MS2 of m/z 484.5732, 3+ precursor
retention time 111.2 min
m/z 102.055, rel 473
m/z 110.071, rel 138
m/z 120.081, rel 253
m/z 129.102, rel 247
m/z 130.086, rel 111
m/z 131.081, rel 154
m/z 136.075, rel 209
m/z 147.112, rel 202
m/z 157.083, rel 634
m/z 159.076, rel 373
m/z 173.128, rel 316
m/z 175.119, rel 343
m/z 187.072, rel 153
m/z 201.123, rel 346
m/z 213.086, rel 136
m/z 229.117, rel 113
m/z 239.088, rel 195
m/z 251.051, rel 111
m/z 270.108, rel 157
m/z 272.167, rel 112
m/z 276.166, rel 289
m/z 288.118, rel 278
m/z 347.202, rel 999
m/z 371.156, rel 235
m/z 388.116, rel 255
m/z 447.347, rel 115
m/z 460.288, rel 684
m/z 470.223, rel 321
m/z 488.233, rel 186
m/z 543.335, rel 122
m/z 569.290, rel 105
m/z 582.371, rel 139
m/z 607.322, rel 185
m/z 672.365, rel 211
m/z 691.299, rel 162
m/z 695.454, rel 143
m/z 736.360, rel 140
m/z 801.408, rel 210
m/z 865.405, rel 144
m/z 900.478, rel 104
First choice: TGETVVEEM[Oxidation]IATR (prob. 99%)
Theoretical neutral mass: 1450.6974 Da; Intensity explained: 67%; Bonds covered: 10 of 12; Source protein: PHD finger protein 3 (PHF3, Q92576); Organism: Homo sapiens; Measured neutral mass: 1450.698 Da
Ions assigned:
- 102.055: immonium E
- 131.081: a2
- 159.076: b2
- 173.128: internal TV-CO
- 175.119: y1
- 187.072: internal GE
- 201.123: internal TV
- 229.117: internal VE
- 270.108: b3-H2O
- 276.166: y2
- 288.118: b3
- 347.202: y3
- 371.156: b4-H2O
- 460.288: y4
- 470.223: b5-H2O
- 488.233: b5
- 569.290: b6-H2O
- 607.322: y5
- 672.365: y6-CH4SO
- 736.360: y6
- 801.408: y7-CH4SO
- 865.405: y7
- 900.478: y8-CH4SO

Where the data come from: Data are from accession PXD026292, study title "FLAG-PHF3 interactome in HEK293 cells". The sample comes from Homo sapiens. The study identifies PHF3 as a reader of the phosphorylated RNA polymerase II C-terminal domain and a regulator of transcription and mRNA stability. This dataset maps the PHF3 interactome: FLAG-tagged PHF3 was transiently expressed in HEK293T cells and immunoprecipitated with anti-FLAG beads, with empty-vector immunoprecipitations as controls, across several independent experiments. Experimental condition: strain: HEK293T; material: cells (anti-FLAG immunoprecipitate); time: 48 h after transfection. Digested with trypsin. Acquisition: HCD on Q Exactive.